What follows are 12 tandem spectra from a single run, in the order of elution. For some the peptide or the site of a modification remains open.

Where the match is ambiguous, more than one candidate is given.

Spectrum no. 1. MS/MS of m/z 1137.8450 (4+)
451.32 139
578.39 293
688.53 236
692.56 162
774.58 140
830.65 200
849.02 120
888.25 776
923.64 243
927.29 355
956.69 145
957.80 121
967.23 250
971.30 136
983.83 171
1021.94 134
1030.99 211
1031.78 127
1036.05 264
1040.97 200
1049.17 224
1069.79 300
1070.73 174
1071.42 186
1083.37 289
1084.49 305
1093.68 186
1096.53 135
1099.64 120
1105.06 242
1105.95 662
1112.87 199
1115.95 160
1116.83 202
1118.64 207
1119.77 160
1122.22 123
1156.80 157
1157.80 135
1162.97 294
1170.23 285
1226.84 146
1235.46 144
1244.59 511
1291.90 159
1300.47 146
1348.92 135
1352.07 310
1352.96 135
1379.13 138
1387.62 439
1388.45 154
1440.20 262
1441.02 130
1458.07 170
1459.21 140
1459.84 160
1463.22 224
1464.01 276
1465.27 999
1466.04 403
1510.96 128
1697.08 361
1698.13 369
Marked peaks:
* 451.32 = y1 +K(tmtpro)
* 774.58 = y4 +PLL
* 688.53 = y9^2
* 927.29 = y13^2
* 983.83 = y14^2 +L
* 1105.06 = y16^2 +EN
* 1162.97 = y17^2 +D
* 1352.07 = y20^2 +SQY
* 1387.62 = y21^2 +A
* 692.56 = b8^2
* 830.65 = b10^2 +FE
* 888.25 = b11^2 +D
* 923.64 = b12^2 +A
* 967.23 = b13^2 +S
* 1030.99 = b14^2 +Q
* 1170.23 = b16^2 +YD
* 1291.90 = b18^2 +EN
* 1465.27 = b21^2 +LSF
* 1226.84 = y8-18
* 1112.87 = b15^2 or y7-18
* 1244.59 = y18^2 or y8
Interpretation: (tmtpro)-K(tmtpro)GQEAGGFFEDASQYDENLSFQDMNLSRPLLK(tmtpro) with an M+1 precursor
Chance of being right: 0.65
Competing matches: (tmtpro)-K(tmtpro)GQEAGGFFEDASQYDEN(deam)LSFQDMNLSRPLLK(tmtpro), 0.15; (tmtpro)-K(tmtpro)GQEAGGFFEDASQYDENLSFQ(deam)DMNLSRPLLK(tmtpro), 0.05
Protein match: Probable ATP-dependent RNA helicase DDX27 (DDX27, Q96GQ7)

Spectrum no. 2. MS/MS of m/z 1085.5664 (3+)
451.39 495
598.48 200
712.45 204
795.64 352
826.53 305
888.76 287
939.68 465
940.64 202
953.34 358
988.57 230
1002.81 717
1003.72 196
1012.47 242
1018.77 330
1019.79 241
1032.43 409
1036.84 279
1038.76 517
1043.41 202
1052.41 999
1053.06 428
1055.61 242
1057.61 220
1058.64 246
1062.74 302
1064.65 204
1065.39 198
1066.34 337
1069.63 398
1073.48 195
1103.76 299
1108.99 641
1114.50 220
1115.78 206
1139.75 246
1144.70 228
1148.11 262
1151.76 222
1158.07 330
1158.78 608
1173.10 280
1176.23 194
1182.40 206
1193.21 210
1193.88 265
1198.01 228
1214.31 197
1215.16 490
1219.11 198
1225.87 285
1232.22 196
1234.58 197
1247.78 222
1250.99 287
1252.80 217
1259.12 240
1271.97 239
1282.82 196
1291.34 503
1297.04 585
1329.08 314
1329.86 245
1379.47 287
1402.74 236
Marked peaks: -
Interpretation: unassigned

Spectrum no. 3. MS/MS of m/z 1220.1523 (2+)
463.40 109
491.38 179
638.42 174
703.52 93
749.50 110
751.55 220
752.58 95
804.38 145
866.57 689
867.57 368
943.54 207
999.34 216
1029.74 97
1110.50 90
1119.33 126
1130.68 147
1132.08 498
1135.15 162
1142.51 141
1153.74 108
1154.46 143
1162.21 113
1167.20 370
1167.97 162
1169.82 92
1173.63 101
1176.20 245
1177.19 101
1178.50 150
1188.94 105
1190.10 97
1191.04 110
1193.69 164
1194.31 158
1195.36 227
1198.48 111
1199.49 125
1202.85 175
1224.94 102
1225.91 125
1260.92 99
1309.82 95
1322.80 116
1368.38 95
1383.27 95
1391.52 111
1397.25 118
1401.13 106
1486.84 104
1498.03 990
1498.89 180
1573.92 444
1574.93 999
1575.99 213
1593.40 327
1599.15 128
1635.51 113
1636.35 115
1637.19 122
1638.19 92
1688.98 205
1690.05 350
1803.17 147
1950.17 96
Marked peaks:
* 703.52 = y6
* 1029.74 = y10
* 1130.68 = y11 +T
* 1573.92 = y15
* 1688.98 = y16 +N(deam)
* 491.38 = b1 +(tmtpro)-W
* 638.42 = b2 +F
* 751.55 = b3 +L
* 866.57 = b4 +N(deam)
* 1309.82 = b8
* 463.40 = a1
* 752.58 = b3 isotope
* 867.57 = b4 isotope
Interpretation: (tmtpro)-WFLN(deam)GQEETAGVVSTNLIR
Chance of being right: 0.85
Modifications: a TMTpro tag on the N-terminus and deamidation on N4
Protein match: HLA class II histocompatibility antigen, DP beta 1 chain (HLA-DPB1, P04440)

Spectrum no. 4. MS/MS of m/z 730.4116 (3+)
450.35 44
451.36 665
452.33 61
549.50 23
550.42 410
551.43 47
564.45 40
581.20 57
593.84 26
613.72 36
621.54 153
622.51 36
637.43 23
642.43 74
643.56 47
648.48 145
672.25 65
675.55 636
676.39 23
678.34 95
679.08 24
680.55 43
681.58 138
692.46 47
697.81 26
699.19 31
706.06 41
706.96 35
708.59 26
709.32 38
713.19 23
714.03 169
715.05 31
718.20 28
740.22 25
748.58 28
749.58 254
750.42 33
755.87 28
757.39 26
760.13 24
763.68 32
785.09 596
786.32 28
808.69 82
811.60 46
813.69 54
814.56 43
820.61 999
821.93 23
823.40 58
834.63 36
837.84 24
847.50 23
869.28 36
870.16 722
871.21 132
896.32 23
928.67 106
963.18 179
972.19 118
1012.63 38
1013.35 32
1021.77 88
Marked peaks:
* 451.36 = y1 +K(tmtpro)
* 550.42 = y2 +V
* 621.54 = y3 +A
* 692.46 = y4 +A
* 834.63 = y6 +AA
* 678.34 = b15^2
* 714.03 = b16^2 +A
* 749.58 = b17^2 +A
* 785.09 = b18^2 +A
* 820.61 = b19^2 +A
* 870.16 = b20^2 +V
* 972.19 = y19-18^2
* 452.33 = y1 isotope
* 551.43 = y2 isotope
* 622.51 = y3 isotope
Interpretation: DIGEGNLSTAAAAALAAAAVK(tmtpro)
Chance of being right: 0.90
Modifications: a TMTpro tag on K21
Protein match: SWI/SNF complex subunit SMARCC2 (SMARCC2, Q8TAQ2)

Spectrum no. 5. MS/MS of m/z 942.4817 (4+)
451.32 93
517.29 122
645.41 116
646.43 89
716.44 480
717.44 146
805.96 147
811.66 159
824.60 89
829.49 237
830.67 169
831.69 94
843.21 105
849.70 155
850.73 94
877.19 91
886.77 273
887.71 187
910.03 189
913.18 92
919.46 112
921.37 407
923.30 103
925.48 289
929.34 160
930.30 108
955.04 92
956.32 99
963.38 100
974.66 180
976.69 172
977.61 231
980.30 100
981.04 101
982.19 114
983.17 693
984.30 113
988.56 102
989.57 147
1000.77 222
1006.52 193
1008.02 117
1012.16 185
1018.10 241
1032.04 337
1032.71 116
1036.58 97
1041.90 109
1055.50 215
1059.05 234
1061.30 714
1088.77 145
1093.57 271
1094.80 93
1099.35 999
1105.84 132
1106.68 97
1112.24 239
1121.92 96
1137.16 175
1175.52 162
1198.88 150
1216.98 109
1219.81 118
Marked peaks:
* 517.29 = y4
* 645.41 = y5 +Q
* 716.44 = y6 +A
* 829.49 = y7 +L
* 976.69 = y8 +F
* 1105.84 = y9 +E
* 1219.81 = y10 +N
* 886.77 = y15^2
* 1000.77 = y17^2 +DL
* 1216.98 = y18^2 +K(tmtpro)
* 921.37 = y21^3 +TDL
* 983.17 = y23^3 +NA
* 1032.04 = y24^3 +F
* 1061.30 = y25^3 +S
* 1099.35 = y26^3 +N
* 1006.52 = b9
* 717.44 = y6 isotope
* 1106.68 = y9 isotope
Interpretation: EDDLNSFNATDLK(tmtpro)DLSSHQLNEFLAQTLQR
Chance of being right: 0.99
Modifications: a TMTpro tag on K13
Protein match: Leukotriene A-4 hydrolase (LTA4H, P09960)

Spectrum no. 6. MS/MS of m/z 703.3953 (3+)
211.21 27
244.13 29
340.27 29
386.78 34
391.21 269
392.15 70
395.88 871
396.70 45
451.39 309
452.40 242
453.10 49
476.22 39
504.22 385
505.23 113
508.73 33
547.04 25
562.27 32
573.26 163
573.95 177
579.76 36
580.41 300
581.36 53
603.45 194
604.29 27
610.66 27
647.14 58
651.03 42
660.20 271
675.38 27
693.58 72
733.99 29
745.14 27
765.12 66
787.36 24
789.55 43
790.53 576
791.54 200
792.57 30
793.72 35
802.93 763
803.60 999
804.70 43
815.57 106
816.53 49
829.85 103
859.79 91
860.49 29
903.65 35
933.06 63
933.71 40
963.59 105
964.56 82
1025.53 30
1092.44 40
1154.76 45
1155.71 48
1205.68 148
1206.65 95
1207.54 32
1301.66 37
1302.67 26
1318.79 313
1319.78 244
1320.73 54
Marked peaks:
* 451.39 = y1 +K(tmtpro)
* 580.41 = y2 +E
* 693.58 = y3 +L
* 790.53 = y4 +P
* 395.88 = y4^2
* 903.65 = y5 +L
* 647.14 = y8^2 +FEI
* 802.93 = y11^2 +PTN
* 859.79 = y12^2 +I
* 933.06 = y13^2 +F
* 244.13 = b2 +NE
* 391.21 = b3 +F
* 504.22 = b4 +I
* 963.59 = b8
* 1092.44 = b9 +E
* 547.04 = b9^2
* 1205.68 = b10 +I
* 603.45 = b10^2
* 1318.79 = b11 +L
* 660.20 = b11^2
* 765.12 = b13^2 +PL
* 829.85 = b14^2 +E
* 1301.66 = b11-17
* 651.03 = b11-18^2
* 392.15 = b3 isotope
* 505.23 = b4 isotope
* 581.36 = y2 isotope
* 791.54 = y4 isotope
* 964.56 = b8 isotope
* 1206.65 = b10 isotope
* 1302.67 = b11-17 isotope
* 1319.78 = b11 isotope
Interpretation: NEFIPTNFEILPLEK(tmtpro)
Chance of being right: 0.99
Modifications: a TMTpro tag on K15
Protein match: Insulin-degrading enzyme (IDE, P14735)

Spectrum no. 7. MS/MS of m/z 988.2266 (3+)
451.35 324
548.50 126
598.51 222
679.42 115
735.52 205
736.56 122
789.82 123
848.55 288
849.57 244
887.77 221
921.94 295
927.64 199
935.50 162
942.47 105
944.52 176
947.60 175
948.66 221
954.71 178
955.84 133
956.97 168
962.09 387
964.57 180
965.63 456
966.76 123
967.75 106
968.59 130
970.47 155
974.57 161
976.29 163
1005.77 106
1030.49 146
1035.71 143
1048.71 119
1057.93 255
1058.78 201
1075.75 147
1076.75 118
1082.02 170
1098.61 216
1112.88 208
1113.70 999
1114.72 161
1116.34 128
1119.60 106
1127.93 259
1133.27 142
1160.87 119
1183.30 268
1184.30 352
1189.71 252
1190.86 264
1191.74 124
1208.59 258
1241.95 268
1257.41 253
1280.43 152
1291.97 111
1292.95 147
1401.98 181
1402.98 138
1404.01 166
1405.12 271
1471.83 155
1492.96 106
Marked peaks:
* 451.35 = y1 +K(tmtpro)
* 598.51 = y2 +F
* 735.52 = y3 +H
* 1191.74 = y7
* 1492.96 = y10 +SIT
* 887.77 = y13^2 +PAI
* 944.52 = y14^2 +N
* 1280.43 = y20^2
* 1075.75 = b7
* 1189.71 = b8 +N
* 679.42 = b10^2 +PA
* 1183.30 = b19^2
* 848.55 = y4 or b5
* 947.60 = b6 or y5
* 736.56 = y3 isotope
* 1076.75 = b7 isotope
Interpretation: (tmtpro)-VELSDVQNPAISITEN(deam)VLHFK(tmtpro)
Chance of being right: 0.55

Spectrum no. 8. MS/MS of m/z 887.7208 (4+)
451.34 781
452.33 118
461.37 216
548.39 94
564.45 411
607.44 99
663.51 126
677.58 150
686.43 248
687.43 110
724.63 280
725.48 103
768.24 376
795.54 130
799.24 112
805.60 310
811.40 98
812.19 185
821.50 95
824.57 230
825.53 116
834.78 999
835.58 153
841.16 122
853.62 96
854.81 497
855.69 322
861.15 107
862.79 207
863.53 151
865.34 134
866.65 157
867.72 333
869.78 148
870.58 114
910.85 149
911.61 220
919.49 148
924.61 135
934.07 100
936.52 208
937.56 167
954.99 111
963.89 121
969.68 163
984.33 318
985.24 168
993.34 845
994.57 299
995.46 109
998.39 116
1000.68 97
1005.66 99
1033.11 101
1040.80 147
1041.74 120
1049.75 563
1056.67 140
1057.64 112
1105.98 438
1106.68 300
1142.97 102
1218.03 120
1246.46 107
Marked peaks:
* 451.34 = y1 +K(tmtpro)
* 564.45 = y2 +L
* 795.54 = y4 +AC(cam)
* 924.61 = y5 +E
* 768.24 = y11^2
* 934.07 = y15^2
* 969.68 = y16^2 +A
* 1246.46 = y22^2
* 461.37 = b2 +(tmtpro)-GV
* 686.43 = b4 +PQ
* 1056.67 = b7 +PSW
* 805.60 = b13^2
* 841.16 = b14^2 +A
* 724.63 = y10^2 or y3
* 452.33 = y1 isotope
* 687.43 = b4 isotope
* 1057.64 = b7 isotope
Interpretation: (tmtpro)-GVPQPSWGPEAQAASASSSPLEALEAC(cam)LK(tmtpro) with an M+1 precursor
Chance of being right: 0.98
Modifications: a TMTpro tag on the N-terminus, carbamidomethylation on C27 and a TMTpro tag on K29
Protein match: Protein KRBA1 (KRBA1, A5PL33)

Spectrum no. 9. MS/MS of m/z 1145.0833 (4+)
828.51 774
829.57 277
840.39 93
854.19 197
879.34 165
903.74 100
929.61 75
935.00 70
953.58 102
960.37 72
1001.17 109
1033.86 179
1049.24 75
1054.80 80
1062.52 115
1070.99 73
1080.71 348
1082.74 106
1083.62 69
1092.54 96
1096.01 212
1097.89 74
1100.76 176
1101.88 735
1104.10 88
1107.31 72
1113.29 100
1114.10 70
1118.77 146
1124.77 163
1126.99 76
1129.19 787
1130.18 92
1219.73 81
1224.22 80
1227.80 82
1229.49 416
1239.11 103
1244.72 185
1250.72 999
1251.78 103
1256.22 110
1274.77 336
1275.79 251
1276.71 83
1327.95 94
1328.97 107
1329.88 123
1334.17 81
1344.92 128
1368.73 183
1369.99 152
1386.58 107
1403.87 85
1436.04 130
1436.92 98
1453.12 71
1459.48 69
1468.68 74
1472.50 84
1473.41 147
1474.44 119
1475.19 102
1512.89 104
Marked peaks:
* 828.51 = y7
* 1274.77 = y11
* 854.19 = y12^2 +K(tmtpro)
* 903.74 = y13^2 +V
* 960.37 = y14^2 +L
* 935.00 = y21^3
* 1459.48 = y22^2 +D
* 840.39 = b4
* 953.58 = b5 +I
* 1082.74 = b6 +E
* 1512.89 = b10
* 1256.22 = b18^2
* 1329.88 = b19^2 +F
* 1436.04 = b21^2 +LV
* 1101.88 = b22^3 +K(tmtpro)
* 1250.72 = b26^3
* 829.57 = y7 isotope
* 1083.62 = b6 isotope
* 1275.79 = y11 isotope
Interpretation: (tmtpro)-FQEMIETTLDM(ox)DQVENHEFLVK(tmtpro)PSFDPNLSELR with an M+1 precursor
Chance of being right: 0.70
Competing matches: (tmtpro)-FQEMIETTLDM(ox)DQVEN(deam)HEFLVK(tmtpro)PSFDPNLSELR, 0.15
Protein match: DNA mismatch repair protein Msh2 (MSH2, P43246)

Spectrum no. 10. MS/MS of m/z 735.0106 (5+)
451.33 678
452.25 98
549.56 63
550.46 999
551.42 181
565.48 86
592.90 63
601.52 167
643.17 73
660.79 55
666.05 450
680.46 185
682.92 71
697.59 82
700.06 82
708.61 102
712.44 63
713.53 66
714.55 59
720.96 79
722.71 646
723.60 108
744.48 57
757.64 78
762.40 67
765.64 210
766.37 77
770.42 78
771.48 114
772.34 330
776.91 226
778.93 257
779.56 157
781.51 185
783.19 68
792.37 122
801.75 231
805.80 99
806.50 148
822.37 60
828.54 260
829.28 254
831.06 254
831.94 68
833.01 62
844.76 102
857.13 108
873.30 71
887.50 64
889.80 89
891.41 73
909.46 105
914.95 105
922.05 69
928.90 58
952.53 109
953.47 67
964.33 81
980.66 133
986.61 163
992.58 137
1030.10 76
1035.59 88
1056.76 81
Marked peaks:
* 451.33 = y1 +K(tmtpro)
* 550.46 = y2 +V
* 697.59 = y3 +F
* 712.44 = b6
* 601.52 = b8^2 +GK(tmtpro)
* 666.05 = b9^2 +E
* 722.71 = b10^2 +I
* 778.93 = b11^2 +L
* 828.54 = b12^2 +V
* 857.13 = b13^2 +G
* 964.33 = b15^2 +DV
* 992.58 = b16^2 +G
* 1056.76 = b17^2 +Q
* 781.51 = y4-17
* 565.48 = y7^2 or b5-18
* 680.46 = y3-17 or y9^2
* 452.25 = y1 isotope
* 551.42 = y2 isotope
Interpretation: NIILEEGK(tmtpro)EILVGDVGQTVDDPYATFVK(tmtpro)
Chance of being right: 0.99
Modifications: a TMTpro tag on K8 and a TMTpro tag on K28
Protein match: Cofilin-1 (CFL1, P23528)

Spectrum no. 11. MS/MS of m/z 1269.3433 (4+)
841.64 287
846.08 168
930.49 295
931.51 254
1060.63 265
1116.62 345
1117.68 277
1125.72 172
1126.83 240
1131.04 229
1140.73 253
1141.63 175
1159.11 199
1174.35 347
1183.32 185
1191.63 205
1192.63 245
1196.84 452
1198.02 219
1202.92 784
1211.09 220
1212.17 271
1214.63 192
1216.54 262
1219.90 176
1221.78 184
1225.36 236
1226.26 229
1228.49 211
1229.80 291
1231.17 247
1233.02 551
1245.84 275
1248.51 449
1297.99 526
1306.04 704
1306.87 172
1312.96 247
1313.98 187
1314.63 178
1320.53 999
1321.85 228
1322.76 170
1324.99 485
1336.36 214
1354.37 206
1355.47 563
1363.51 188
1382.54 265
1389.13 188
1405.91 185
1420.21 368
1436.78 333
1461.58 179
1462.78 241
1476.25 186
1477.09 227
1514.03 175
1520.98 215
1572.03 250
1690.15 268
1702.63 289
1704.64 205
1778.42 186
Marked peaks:
* 930.49 = y7
* 1116.62 = y8 +W
* 1229.80 = y9 +L
* 1233.02 = y28^3
* 1060.63 = b7
* 1191.63 = b8 +M
* 1320.53 = b9 +E
* 1183.32 = b19^2
* 1355.47 = b23^2
* 1174.35 = b19-18^2
* 1202.92 = b20-18^2
* 1117.68 = y8 isotope
Interpretation: (tmtpro)-APSENWAMEGGM(ox)DPESLLEGDDGK(tmtpro)TYFYQLWYDQDYAR with an M+2 precursor
Chance of being right: 0.75
Competing matches: (tmtpro)-APSENWAM(ox)EGGMDPESLLEGDDGK(tmtpro)TYFYQLWYDQDYAR with an M+2 precursor, 0.05

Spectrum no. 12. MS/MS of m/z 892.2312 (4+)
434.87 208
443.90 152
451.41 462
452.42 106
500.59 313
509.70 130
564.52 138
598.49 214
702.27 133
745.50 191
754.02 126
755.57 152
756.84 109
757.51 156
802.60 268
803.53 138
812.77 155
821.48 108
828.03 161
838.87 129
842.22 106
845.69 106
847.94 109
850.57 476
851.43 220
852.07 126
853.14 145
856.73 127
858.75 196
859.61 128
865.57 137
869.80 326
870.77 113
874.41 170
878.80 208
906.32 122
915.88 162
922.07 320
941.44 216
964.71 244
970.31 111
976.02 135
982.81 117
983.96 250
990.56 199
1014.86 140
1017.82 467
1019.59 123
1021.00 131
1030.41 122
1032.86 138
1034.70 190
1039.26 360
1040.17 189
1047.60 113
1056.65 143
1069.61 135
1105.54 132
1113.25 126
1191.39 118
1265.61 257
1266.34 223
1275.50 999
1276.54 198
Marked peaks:
* 451.41 = y1 +K(tmtpro)
* 598.49 = y2 +F
* 745.50 = y3 +F
* 802.60 = y4 +G
* 1014.86 = y6 +VI
* 869.80 = y13^2
* 1069.61 = y17^2
* 1275.50 = y22^2
* 1017.82 = b8
* 858.75 = b16^2
* 964.71 = b18^2 +LV
* 452.42 = y1 isotope
Interpretation: (tmtpro)-TGPAATTLPDGAAAESLVESSEVAVIGFFK(tmtpro) + a sodium ion in place of a proton (+21.982 Da) (site open)
Chance of being right: 0.40

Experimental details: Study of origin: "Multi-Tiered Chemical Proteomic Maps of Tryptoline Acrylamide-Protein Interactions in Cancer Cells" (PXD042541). Sampled organism(s): Homo sapiens. The protein sample was treated with trypsin for digestion. Frag. method: CID. Expect fragment mass errors of up to 0.5 m/z.